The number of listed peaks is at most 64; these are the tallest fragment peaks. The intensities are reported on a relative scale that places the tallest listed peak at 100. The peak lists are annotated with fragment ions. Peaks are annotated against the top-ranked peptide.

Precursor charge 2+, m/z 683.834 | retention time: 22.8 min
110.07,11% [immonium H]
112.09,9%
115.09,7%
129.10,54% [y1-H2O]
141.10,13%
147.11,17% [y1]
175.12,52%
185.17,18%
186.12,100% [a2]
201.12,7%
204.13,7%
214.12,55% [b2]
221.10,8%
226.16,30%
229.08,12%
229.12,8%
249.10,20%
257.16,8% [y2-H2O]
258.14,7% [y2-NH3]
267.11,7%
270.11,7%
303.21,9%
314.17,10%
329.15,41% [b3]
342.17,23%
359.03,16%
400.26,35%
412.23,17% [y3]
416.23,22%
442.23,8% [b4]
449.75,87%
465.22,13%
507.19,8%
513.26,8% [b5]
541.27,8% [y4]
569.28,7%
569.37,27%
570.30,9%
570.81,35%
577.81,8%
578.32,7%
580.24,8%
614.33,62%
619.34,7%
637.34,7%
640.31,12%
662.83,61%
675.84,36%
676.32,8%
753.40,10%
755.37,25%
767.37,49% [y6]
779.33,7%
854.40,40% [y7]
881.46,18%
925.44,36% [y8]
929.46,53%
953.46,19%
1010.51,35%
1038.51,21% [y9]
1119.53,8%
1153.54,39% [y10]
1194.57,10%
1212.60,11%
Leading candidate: NVDLASPEEHQK - firm
Modified residues: none
Intensity explained: 36%
Species: Homo sapiens
Precursor neutral mass: 1365.653 Da
Order not shown by the fragments: N1-V2, P7-E8, H10-Q11

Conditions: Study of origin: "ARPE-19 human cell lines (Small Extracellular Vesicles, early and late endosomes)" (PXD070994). Sample: Homo sapiens. Sample details: strain: ARPE-19; material: late endosomes; genotype: wild type. Enzyme used for proteolysis: trypsin. These spectra were measured on Q Exactive HF.